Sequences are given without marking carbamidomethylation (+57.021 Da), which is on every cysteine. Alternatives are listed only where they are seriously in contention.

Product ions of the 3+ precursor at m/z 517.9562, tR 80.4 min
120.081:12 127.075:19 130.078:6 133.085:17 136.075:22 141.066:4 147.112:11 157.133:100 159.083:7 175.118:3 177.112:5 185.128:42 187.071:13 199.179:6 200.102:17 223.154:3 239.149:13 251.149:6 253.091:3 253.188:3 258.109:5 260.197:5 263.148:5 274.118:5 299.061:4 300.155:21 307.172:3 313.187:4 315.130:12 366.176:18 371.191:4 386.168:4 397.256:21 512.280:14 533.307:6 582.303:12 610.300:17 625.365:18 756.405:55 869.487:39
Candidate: ALLADAQIMLDHLK, probability 99%
Formula: C69H118N18O20S | Theoretical neutral mass: 1550.8490 Da | Mass error: -1.5 ppm | Backbone bonds with an ion: 8 of 13 | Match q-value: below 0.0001 | Observed mass: 1550.847 Da | Order taken from the database: A1-L2, L3-Q7
Peak annotations: a2 = 157.133; y6 = 756.405; b2 = 185.128; y7 = 869.487; internal LAD = 300.155; y3 = 397.256; internal LDH = 366.176; y5 = 625.365; internal AQ = 200.102; y4 = 512.280; internal AD = 187.071; internal DAQ = 315.130; y1 = 147.112; internal HL = 251.149; y2 = 260.197; internal ADA = 258.109; internal ADAQ = 386.168; y5 2+ = 313.187; internal LADA = 371.191; internal DH = 253.091; internal HL-CO = 223.154

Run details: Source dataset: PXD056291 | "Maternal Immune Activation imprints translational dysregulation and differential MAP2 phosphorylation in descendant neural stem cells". Taxon: Mus musculus. Proteins were cut into peptides with trypsin. Instrument of acquisition: Q Exactive.